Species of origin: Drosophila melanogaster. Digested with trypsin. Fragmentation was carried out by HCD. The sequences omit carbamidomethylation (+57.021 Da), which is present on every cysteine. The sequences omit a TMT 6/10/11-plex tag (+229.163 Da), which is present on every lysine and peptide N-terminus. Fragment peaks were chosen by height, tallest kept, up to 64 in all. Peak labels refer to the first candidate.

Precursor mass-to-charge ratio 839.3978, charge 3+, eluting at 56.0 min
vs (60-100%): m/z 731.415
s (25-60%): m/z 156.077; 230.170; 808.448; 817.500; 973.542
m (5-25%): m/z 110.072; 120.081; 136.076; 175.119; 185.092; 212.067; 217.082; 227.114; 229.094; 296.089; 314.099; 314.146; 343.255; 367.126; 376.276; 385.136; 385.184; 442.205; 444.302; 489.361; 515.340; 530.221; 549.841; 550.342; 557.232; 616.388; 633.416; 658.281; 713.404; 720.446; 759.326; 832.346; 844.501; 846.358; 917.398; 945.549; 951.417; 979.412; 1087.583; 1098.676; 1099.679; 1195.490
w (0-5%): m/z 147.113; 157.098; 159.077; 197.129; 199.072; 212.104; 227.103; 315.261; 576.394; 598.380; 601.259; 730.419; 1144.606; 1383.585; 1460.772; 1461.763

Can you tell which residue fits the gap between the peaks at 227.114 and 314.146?
Gap of 87.032 observed, consistent with residue mass 87.032 for serine (S).

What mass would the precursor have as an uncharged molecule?
2515.172 Da, which is the difference m/z − 1.00728 multiplied by 3.

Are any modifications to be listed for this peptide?
Modifications to report: none.

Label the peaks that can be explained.
156.077 is y1 +H; 227.114 is y2 +A; 314.146 is y3 +S; 385.184 is y4 +A; 442.205 is y5 +G; 343.255 is b1 +L; 444.302 is b2 +T; 515.340 is b3 +A; 616.388 is b4 +T; 731.415 is b5 +D; 844.501 is b6 +L; 973.542 is b7 +E; 1087.583 is b8 +N; 1144.606 is b9 +G; 598.380 is b4-H2O; 713.404 is b5-H2O; 315.261 is a1; 945.549 is a7; 159.077 is internal AS; 199.072 is internal TD-H2O; 217.082 is internal TD; 229.094 is internal NN; 110.072 is imm(H); 230.170 is whole tag

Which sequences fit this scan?
LTATDLENGNNNNASTTNGASAH, probability 0.99

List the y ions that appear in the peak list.
y1, y2, y3, y4 and y5.

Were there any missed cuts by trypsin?
None present.

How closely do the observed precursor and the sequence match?
The theoretical value, m/z 839.3985, yields a relative error of -0.9 ppm.